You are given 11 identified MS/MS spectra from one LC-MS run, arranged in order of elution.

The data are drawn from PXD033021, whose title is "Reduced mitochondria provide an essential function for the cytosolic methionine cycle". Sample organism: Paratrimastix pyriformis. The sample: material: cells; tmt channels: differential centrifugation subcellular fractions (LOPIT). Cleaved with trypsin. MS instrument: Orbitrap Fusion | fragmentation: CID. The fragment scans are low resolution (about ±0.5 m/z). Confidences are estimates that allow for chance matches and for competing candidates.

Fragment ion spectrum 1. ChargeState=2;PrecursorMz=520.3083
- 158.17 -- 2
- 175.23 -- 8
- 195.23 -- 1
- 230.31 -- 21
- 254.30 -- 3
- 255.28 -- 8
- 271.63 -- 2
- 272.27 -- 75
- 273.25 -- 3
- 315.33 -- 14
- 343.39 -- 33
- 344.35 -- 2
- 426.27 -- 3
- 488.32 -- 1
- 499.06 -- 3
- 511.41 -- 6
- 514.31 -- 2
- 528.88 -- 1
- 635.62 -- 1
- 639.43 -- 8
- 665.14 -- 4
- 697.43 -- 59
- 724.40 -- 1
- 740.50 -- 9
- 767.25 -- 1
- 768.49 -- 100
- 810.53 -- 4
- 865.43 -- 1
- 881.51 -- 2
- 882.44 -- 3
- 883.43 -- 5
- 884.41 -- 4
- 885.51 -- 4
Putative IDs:
* (tmt)-LPAQEPR (0.98)
PTMs: a TMT 6/10/11-plex tag on the N-terminus | Elemental formula: C43[13C]4H79N12[15N]O13 | Precursor neutral mass: 1038.602 Da
Peak identities: y1 175.23 | y2-18 254.30 | y2-17 255.28 | y2 272.27 | a1 315.33 | b1 343.39 | b4 639.43 | y6 697.43 | a5 740.50 | b5 768.49

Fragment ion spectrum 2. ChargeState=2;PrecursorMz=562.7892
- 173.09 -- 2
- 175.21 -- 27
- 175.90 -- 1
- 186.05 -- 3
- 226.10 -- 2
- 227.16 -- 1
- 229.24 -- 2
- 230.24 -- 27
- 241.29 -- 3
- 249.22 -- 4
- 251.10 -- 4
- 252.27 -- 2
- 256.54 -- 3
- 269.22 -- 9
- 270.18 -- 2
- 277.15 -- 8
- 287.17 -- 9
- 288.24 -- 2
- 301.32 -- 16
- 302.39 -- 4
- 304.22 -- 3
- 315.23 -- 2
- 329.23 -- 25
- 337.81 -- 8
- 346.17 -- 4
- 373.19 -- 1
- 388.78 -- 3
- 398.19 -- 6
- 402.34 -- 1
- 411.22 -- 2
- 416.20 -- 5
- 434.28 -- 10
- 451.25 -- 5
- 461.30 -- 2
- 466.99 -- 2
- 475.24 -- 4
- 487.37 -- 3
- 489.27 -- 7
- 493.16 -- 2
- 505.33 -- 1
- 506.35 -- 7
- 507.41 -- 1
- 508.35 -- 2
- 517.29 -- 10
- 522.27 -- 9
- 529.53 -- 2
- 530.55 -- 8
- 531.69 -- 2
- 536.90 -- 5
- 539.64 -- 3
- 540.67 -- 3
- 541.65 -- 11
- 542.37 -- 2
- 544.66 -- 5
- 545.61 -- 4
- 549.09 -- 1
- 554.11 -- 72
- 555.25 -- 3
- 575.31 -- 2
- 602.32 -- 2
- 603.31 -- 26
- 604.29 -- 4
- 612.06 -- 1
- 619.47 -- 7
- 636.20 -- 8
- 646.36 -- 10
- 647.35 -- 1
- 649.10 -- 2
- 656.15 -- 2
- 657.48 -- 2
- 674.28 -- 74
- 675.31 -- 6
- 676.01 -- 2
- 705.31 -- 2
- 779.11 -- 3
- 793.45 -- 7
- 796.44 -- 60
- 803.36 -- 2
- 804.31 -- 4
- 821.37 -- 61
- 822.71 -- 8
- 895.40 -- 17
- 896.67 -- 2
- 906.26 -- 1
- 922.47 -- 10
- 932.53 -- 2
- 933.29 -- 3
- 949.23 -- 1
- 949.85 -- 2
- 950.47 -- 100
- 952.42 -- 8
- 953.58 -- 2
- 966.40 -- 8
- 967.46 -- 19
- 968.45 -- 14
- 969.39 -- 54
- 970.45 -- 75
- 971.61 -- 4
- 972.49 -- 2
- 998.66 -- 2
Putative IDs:
* (tmt)-VC(cam)NAFER (0.99)
PTMs: a TMT 6/10/11-plex tag on the N-terminus and carbamidomethylation on C2 | Elemental formula: C45[13C]4H78N13[15N]O14S | Precursor neutral mass: 1123.564 Da
Peak identities: y1 175.21 | y2-17 287.17 | a1 301.32 | y2 304.22 | b1 329.23 | y3-17 434.28 | y3 451.25 | a2 461.30 | b2 489.27 | y4 522.27 | precursor-18^2 554.11 | b3 603.31 | b3 isotope 604.29 | y5 636.20 | a4 646.36 | b4 674.28 | b4 isotope 675.31 | a5 793.45 | y6 796.44 | b5-17 804.31 | b5 821.37 | a6 922.47 | b6-18 932.53 | b6 950.47

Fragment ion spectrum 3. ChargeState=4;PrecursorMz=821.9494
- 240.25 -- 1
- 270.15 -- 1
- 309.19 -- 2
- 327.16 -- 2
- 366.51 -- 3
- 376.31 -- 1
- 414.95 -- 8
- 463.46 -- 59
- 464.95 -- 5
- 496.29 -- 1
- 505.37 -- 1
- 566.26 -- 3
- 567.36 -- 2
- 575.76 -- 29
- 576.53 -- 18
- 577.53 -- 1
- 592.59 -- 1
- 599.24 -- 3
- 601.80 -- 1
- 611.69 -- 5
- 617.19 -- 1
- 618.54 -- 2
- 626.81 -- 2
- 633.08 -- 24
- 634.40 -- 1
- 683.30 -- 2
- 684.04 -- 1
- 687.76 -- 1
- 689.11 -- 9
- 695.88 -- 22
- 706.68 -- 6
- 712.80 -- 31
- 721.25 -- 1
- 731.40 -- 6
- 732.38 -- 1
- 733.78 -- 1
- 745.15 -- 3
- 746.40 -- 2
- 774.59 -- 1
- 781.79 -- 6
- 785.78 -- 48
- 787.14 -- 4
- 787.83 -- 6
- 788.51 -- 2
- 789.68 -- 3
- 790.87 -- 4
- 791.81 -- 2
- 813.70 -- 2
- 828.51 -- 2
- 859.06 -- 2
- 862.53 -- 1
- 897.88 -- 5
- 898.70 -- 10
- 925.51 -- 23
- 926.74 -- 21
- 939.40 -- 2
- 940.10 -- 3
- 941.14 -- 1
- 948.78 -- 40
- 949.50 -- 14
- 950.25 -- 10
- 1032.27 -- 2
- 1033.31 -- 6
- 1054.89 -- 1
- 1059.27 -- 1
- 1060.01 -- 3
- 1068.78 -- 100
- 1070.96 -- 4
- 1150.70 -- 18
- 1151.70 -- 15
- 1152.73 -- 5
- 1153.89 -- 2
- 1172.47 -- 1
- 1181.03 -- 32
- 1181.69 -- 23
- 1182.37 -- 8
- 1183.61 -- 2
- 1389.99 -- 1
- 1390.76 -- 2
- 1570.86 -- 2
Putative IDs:
* (tmt)-QDK(tmt)EAATPAAQPGATPAAPQPPPEEK(tmt) (0.99)
PTMs: a TMT 6/10/11-plex tag on the N-terminus, a TMT 6/10/11-plex tag on K3 and a TMT 6/10/11-plex tag on K26 | Elemental formula: C136[13C]12H237N34[15N]3O46 | Precursor neutral mass: 3283.768 Da
Peak identities: y4^2 366.51 | y5^2 414.95 | y6^2 463.46 | y8^2 575.76 | y9^2 611.69 | y11^2 695.88 | y4 731.40 | y4 isotope 732.38 | y13^2 781.79 | b11^2 785.78 | b14^2 897.88 | y6 925.51 | b15^2 948.78 | y17-17^2 or y17-18^2 949.50 | y8 1150.70 | y8 isotope 1151.70 | b20^2 1181.03

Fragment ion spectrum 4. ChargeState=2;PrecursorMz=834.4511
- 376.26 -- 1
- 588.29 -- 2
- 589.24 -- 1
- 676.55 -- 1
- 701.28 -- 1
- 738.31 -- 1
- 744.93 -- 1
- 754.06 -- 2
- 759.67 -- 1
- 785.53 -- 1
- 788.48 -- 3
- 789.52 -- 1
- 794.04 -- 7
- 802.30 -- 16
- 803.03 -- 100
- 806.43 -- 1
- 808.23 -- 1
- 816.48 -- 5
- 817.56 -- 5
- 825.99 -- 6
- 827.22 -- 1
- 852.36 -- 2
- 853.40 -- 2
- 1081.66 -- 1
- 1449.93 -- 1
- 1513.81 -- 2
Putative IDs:
* (tmt)-QTEIDEM(ox)SLK(tmt) (0.90)
PTMs: a TMT 6/10/11-plex tag on the N-terminus, oxidation on M7 and a TMT 6/10/11-plex tag on K10 | Elemental formula: C65[13C]8H124N14[15N]2O25S | Precursor neutral mass: 1666.888 Da
Peak identities: y1 376.26 | a5 788.48 | b5 816.48

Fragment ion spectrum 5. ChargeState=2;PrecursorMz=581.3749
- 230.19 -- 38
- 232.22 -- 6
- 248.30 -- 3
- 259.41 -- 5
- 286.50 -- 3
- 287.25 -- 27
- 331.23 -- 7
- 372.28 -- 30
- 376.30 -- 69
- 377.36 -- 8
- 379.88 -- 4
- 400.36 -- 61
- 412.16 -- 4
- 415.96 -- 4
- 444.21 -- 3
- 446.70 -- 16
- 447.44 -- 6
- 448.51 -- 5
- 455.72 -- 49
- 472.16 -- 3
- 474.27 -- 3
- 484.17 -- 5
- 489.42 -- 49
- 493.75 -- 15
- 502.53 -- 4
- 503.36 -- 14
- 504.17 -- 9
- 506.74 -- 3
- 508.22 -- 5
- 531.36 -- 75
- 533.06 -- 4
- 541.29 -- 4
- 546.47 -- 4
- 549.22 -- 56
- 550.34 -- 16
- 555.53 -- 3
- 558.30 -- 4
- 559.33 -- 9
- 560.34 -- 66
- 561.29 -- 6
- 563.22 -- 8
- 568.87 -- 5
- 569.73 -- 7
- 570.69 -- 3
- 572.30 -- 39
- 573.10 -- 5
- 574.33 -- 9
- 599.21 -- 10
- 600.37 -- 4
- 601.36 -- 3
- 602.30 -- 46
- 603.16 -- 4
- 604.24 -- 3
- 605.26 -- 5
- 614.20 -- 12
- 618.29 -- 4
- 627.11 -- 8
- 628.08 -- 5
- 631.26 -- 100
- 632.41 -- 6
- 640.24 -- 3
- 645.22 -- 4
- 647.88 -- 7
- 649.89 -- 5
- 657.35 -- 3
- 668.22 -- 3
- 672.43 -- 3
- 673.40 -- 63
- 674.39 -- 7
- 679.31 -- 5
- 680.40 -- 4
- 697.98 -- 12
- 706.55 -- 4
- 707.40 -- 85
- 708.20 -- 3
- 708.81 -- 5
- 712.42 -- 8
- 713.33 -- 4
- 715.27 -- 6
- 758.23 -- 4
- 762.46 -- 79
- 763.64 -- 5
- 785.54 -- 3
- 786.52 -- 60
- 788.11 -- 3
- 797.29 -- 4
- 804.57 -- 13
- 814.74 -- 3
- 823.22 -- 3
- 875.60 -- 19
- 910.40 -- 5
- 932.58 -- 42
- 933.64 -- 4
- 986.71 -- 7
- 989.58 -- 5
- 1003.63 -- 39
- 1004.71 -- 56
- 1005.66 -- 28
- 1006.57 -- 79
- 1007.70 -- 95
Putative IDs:
* (tmt)-GLMAALK(tmt) (0.99)
PTMs: a TMT 6/10/11-plex tag on the N-terminus and a TMT 6/10/11-plex tag on K7 | Elemental formula: C47[13C]8H98N10[15N]2O12S | Precursor neutral mass: 1160.735 Da
Peak identities: b1 287.25 | a2 372.28 | y1 376.30 | y1 isotope 377.36 | b2 400.36 | y2 489.42 | a3 503.36 | b3 531.36 | y3 560.34 | y3 isotope 561.29 | precursor-18^2 572.30 | b4 602.30 | b4 isotope 603.16 | b5 673.40 | b5 isotope 674.39 | y5 762.46 | y5 isotope 763.64 | b6 786.52 | y6 875.60

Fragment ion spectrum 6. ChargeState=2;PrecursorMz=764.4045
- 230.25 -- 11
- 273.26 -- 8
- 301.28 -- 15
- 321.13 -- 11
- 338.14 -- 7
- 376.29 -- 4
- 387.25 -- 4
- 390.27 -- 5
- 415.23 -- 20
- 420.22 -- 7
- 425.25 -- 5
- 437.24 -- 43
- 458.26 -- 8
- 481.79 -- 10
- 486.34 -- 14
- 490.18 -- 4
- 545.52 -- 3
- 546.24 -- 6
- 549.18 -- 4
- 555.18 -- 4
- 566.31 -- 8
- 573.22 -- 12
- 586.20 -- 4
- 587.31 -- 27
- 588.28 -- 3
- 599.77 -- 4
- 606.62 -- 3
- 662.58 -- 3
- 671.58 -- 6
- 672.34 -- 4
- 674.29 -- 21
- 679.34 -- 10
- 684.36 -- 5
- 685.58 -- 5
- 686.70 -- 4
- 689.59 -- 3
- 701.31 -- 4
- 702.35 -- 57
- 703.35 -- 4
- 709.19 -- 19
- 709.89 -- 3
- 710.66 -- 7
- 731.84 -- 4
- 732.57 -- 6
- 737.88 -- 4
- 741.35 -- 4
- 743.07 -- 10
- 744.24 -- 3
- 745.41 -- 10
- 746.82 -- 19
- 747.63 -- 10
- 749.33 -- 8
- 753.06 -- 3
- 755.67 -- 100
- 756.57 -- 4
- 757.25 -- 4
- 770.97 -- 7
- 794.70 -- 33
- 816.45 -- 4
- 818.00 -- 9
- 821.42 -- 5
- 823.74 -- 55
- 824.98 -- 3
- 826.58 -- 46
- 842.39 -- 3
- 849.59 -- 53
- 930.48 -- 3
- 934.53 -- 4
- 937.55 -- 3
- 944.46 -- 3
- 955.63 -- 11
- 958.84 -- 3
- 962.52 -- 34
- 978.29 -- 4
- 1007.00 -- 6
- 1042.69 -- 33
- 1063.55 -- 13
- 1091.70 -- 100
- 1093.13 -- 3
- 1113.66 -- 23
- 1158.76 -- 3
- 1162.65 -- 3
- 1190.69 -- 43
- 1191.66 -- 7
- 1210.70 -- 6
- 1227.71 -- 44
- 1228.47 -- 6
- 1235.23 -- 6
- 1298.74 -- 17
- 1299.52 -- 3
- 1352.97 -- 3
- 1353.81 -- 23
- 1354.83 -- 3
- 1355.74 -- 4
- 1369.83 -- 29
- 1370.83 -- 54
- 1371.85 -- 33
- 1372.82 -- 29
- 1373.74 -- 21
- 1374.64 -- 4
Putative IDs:
* (tmt)-ANASEFLEVYR (0.99)
PTMs: a TMT 6/10/11-plex tag on the N-terminus | Elemental formula: C66[13C]4H107N16[15N]O21 | Precursor neutral mass: 1526.794 Da
Peak identities: a1 273.26 | b1 301.28 | y2-17 321.13 | y2 338.14 | a2 387.25 | b2 415.23 | y3-17 420.22 | y3 437.24 | a3 458.26 | b3 486.34 | a4 545.52 | y4 566.31 | b4 573.22 | y5 679.34 | b5-18 684.36 | b5 702.35 | b5 isotope 703.35 | precursor-18^2 755.67 | y6 826.58 | b6 849.59 | y7-18 937.55 | y7 955.63 | b7 962.52 | y8 1042.69 | b8 1091.70 | y9 1113.66 | b9 1190.69 | b9 isotope 1191.66 | y10-17 1210.70 | y10 1227.71 | b10 1353.81 | b10 isotope 1354.83

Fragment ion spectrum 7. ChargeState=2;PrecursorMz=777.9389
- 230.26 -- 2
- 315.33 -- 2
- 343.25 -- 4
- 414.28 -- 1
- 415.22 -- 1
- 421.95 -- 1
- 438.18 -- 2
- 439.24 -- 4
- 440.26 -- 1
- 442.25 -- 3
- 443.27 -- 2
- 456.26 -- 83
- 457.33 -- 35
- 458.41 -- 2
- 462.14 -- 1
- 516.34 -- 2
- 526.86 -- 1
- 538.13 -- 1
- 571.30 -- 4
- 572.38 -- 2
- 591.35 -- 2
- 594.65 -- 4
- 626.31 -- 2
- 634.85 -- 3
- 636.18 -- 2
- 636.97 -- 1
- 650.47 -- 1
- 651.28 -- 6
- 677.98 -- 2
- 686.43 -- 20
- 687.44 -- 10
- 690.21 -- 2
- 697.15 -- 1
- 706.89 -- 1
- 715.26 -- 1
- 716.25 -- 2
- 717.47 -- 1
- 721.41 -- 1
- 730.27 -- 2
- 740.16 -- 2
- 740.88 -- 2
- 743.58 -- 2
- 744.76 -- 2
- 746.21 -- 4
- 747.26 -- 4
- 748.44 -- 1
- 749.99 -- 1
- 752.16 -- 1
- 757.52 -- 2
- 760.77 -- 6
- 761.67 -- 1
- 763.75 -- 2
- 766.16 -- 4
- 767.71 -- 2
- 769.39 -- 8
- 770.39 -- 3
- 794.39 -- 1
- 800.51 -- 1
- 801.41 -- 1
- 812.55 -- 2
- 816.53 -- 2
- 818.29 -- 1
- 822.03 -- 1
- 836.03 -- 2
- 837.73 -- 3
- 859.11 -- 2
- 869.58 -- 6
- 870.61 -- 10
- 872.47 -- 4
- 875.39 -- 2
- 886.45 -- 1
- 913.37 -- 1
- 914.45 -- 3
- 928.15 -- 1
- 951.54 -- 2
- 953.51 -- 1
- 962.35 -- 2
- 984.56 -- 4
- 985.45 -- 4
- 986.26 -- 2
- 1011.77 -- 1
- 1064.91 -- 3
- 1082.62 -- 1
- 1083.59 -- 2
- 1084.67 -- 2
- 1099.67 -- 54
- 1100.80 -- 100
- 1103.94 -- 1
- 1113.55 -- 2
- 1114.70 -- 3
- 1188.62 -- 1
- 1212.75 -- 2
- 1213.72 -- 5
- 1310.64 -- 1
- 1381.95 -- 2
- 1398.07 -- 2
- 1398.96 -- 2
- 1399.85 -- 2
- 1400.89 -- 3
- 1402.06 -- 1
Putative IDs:
* (tmt)-LVEDNLADPLAR (0.99)
PTMs: a TMT 6/10/11-plex tag on the N-terminus | Elemental formula: C65[13C]4H116N17[15N]O22 | Precursor neutral mass: 1553.863 Da
Peak identities: b1 343.25 | y4-17 439.24 | y4-17 isotope 440.26 | b2 442.25 | y4 456.26 | y4 isotope 457.33 | b4 686.43 | b4 isotope 687.44 | y8 869.58 | b8 1099.67 | y11 1212.75

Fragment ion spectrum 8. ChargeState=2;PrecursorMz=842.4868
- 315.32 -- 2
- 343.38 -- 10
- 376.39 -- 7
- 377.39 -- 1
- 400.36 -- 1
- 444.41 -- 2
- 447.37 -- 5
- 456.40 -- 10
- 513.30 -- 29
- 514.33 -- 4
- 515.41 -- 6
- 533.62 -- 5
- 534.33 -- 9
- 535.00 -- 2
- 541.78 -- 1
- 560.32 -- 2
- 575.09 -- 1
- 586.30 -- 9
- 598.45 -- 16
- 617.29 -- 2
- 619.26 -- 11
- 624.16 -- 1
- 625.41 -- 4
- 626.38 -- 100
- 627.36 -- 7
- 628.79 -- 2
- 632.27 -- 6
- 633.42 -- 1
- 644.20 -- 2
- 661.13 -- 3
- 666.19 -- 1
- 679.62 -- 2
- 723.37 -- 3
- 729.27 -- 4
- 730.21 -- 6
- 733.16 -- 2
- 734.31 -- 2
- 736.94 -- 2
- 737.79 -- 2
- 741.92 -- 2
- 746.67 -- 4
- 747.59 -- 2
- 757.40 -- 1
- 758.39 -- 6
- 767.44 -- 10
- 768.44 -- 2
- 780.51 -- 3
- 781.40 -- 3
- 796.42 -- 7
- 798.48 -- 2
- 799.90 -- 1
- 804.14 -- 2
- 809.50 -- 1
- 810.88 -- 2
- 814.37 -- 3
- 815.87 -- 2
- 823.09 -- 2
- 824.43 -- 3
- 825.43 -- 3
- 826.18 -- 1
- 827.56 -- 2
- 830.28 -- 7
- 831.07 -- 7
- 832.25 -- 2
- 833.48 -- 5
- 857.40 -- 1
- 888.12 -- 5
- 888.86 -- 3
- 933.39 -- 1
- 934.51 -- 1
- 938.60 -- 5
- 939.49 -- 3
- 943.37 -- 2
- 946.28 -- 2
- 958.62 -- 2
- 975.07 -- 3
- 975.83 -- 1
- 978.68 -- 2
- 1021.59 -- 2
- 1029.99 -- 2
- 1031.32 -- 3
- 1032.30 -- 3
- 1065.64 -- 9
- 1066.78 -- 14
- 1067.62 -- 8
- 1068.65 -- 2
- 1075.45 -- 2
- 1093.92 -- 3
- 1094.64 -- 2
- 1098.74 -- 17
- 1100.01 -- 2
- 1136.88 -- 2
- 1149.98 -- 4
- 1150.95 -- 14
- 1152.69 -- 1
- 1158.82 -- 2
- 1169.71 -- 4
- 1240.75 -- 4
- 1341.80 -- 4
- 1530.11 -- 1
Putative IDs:
* (tmt)-LTAAPLPGDLFSPR (0.90)
PTMs: a TMT 6/10/11-plex tag on the N-terminus | Elemental formula: C75[13C]4H127N18[15N]O21 | Precursor neutral mass: 1682.959 Da
Peak identities: a1 315.32 | b1 343.38 | b2 444.41 | b3 515.41 | b4 586.30 | y5 619.26 | y6 734.31 | b6 796.42 | precursor-18^2 833.48 | b9 1065.64 | y10 1098.74 | y11 1169.71 | y12 1240.75 | y13 1341.80

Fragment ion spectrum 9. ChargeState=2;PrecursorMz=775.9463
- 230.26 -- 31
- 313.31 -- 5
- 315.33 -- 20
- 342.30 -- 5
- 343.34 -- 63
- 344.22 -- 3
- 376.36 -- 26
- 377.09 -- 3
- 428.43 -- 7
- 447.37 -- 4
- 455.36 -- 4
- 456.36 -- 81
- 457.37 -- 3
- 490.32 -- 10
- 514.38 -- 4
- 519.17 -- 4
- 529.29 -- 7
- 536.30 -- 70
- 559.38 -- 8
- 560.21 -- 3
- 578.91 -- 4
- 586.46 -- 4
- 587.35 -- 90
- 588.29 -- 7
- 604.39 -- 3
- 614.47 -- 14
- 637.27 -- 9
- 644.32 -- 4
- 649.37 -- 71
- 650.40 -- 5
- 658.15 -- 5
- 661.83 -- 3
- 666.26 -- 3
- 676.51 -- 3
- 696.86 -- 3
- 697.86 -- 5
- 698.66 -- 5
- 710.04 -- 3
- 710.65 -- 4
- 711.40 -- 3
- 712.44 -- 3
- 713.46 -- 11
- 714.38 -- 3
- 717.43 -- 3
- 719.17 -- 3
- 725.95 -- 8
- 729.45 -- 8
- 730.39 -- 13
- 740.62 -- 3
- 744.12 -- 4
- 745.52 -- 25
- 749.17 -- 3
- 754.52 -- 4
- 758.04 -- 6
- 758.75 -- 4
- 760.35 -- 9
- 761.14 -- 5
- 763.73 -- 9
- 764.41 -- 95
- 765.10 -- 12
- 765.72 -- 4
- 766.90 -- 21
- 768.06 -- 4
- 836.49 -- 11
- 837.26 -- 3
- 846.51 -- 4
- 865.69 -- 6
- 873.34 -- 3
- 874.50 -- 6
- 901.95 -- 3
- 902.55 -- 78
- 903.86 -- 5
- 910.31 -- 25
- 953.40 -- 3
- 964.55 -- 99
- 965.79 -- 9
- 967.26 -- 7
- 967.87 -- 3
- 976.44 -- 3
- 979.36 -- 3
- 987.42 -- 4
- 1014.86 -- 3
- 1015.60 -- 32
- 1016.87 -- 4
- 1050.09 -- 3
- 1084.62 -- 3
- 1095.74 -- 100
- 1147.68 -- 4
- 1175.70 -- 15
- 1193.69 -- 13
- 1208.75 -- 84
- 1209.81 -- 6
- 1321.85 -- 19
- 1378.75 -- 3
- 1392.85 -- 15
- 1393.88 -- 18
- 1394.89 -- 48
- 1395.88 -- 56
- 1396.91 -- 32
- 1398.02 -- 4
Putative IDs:
* (tmt)-LLMWEIC(cam)K(tmt) (0.99)
PTMs: a TMT 6/10/11-plex tag on the N-terminus, carbamidomethylation on C7 and a TMT 6/10/11-plex tag on K8 | Elemental formula: C66[13C]8H121N13[15N]2O16S2 | Precursor neutral mass: 1549.878 Da
Peak identities: a1 315.33 | b1 343.34 | y1 376.36 | a2 428.43 | b2 456.36 | b2 isotope 457.37 | y2 536.30 | a3 559.38 | b3 587.35 | b3 isotope 588.29 | y3 649.37 | y3 isotope 650.40 | a4 745.52 | precursor-18^2 766.90 | a5 874.50 | b5 902.55 | y5 964.55 | b6 1015.60 | y6 1095.74 | a7 1147.68 | b7 1175.70 | y7 1208.75 | y7 isotope 1209.81

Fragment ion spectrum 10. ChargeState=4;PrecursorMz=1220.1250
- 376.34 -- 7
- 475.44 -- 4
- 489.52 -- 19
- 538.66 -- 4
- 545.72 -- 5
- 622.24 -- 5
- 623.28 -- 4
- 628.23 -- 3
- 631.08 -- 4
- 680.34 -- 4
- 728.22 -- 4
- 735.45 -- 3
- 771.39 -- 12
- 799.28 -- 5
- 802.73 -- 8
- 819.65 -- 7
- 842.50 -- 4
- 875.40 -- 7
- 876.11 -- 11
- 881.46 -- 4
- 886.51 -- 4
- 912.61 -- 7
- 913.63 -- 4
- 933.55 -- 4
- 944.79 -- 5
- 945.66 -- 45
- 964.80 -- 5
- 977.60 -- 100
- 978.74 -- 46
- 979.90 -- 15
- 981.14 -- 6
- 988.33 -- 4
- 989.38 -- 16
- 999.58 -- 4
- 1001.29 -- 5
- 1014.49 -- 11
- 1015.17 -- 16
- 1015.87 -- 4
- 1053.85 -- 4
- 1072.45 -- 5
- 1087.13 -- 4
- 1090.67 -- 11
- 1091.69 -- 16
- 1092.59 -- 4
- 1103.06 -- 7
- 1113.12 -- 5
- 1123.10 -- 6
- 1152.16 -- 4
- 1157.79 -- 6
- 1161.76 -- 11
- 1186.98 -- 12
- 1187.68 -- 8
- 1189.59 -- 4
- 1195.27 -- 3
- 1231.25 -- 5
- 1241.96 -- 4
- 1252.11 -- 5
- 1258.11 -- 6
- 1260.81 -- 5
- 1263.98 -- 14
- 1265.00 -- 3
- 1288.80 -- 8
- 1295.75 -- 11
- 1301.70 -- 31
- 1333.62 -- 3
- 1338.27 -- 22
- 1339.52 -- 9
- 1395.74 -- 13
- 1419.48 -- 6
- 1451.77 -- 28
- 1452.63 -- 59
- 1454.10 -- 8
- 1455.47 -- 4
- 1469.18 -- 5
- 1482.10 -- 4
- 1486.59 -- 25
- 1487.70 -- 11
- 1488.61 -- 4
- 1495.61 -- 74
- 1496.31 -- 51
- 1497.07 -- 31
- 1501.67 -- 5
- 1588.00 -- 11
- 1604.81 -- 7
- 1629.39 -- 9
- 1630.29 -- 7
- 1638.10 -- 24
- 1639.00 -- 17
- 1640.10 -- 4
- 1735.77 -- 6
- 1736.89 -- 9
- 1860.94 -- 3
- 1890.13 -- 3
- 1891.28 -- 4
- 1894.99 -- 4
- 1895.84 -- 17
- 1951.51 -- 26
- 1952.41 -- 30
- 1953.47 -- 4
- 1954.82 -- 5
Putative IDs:
* (tmt)-VLDVDAPHALVNYIDYDTESDVDLSPSTPVM(ox)VALPEEFVK(tmt) (0.99)
PTMs: a TMT 6/10/11-plex tag on the N-terminus, oxidation on M31 and a TMT 6/10/11-plex tag on K40 | Elemental formula: C214[13C]8H344N46[15N]2O72S | Precursor neutral mass: 4876.471 Da
Peak identities: y2 475.44 | y6^2 489.52 | b5 771.39 | y12^2 802.73 | b6 842.50 | y6 977.60 | y6 isotope 978.74 | b16^2 1014.49 | y7 1090.67 | y19^2 1152.16 | y8 1161.76 | b19^2 1186.98 | b24^2 1451.77 | b25-18^2 or b25-17^2 1486.59 | b25^2 1495.61 | b28^2 1638.10 | b30^2 1735.77

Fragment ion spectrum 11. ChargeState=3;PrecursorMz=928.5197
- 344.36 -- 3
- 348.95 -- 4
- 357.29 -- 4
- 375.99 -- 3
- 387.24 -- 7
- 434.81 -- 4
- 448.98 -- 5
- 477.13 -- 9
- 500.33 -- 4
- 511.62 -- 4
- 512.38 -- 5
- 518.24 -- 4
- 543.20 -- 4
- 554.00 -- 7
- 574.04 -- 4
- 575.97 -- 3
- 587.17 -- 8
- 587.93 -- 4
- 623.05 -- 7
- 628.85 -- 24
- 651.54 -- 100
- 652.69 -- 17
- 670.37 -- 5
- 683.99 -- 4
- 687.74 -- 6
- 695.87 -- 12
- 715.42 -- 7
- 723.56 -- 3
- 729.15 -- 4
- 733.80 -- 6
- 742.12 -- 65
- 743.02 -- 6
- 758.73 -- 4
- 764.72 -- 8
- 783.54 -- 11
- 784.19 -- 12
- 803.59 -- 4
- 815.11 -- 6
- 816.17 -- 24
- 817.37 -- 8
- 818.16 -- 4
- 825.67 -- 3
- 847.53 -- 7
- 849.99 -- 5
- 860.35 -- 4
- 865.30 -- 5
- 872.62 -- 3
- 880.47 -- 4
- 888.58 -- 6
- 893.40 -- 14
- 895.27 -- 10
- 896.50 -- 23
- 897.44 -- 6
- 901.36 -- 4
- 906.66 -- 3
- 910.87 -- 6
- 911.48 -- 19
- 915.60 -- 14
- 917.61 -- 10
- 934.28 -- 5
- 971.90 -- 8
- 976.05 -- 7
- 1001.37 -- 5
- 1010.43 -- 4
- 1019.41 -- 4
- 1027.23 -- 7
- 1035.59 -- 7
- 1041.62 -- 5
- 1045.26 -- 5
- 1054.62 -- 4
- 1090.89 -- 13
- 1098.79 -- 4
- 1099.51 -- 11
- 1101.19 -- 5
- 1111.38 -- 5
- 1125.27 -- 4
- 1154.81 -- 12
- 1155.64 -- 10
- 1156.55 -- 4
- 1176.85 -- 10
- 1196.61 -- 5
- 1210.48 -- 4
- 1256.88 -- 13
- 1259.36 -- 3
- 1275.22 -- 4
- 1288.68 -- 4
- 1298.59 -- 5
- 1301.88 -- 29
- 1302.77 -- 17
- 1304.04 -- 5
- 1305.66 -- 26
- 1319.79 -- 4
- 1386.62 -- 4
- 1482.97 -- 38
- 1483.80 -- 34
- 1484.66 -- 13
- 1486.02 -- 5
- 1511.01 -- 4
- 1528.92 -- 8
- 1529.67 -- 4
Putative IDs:
* (tmt)-IVLDLIGSNFPEPDDITGASLLVR (0.99)
PTMs: a TMT 6/10/11-plex tag on the N-terminus | Elemental formula: C123[13C]4H208N29[15N]O39 | Precursor neutral mass: 2782.537 Da
Peak identities: y3 387.24 | y4 500.33 | y12^2 628.85 | b10^2 651.54 | y7 715.42 | y14^2 742.12 | b5 783.54 | y16^2 872.62 | b6 896.50 | b6 isotope 897.44 | b19^2 1099.51 | b9 1154.81 | b9 isotope 1155.64 | y12 1256.88 | b10 1301.88 | b10 isotope 1302.77 | b23^2 1305.66 | y14 1482.97 | y14 isotope 1483.80